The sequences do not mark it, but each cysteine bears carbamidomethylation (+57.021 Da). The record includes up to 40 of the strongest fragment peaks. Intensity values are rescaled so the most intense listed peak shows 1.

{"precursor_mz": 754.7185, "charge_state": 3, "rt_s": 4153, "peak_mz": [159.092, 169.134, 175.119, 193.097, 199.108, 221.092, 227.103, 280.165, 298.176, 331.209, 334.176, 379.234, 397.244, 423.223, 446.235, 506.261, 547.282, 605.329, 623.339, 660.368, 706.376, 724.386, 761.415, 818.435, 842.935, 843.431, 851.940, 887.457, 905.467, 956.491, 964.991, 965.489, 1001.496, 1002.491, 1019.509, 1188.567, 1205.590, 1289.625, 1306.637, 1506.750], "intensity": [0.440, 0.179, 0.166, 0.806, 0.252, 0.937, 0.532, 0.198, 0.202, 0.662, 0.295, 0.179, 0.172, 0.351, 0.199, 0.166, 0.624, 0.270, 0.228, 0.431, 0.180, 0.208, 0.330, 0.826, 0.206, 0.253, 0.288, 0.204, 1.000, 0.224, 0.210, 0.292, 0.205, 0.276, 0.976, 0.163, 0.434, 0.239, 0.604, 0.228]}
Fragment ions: 175.119 (y1 +R) | 331.209 (y3 +GV) | 446.235 (y4 +N(deam)) | 547.282 (y5 +T) | 660.368 (y6 +L) | 761.415 (y7 +T) | 818.435 (y8 +G) | 905.467 (y9 +S) | 1019.509 (y10 +N) | 1205.590 (y11 +W) | 1306.637 (y12 +T) | 1506.750 (y14 +TV) | 851.940 (y16(2+) +PV) | 964.991 (y18(2+) +PE) | 221.092 (b2 +GY) | 334.176 (b3 +L) | 887.457 (y9-18) | 1001.496 (y10-18) | 1002.491 (y10-17) | 1188.567 (y11-17) | 842.935 (y16-18(2+)) | 843.431 (y16-17(2+)) | 193.097 (a2) | 199.108 (internal-PE-28) | 227.103 (internal-PE) | 280.165 (internal-PVT-18) | 298.176 (internal-PVT) | 397.244 (internal-PVTV) | 423.223 (internal-PEPV) | 623.339 (internal-PEPVTV) | 159.092 (immonium W) | 965.489 (y18(2+) iso1)
Interpretation: GYLPEPVTVTWNSGTLTN(deam)GVR (near certain)
Modified residues: deamidation on N18 | Formula: C101H156N26O33 | Calculated monoisotopic mass: 2261.1328 Da | Precursor error: +0.4 ppm | Order not fixed by the main ion series: G1-Y2, P4-E5, P6-V7, T8-V9, G19-V20

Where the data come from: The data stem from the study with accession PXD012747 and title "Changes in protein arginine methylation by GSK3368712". This sample is of Homo sapiens origin. Proteolysis was carried out with trypsin. Fragmented using HCD.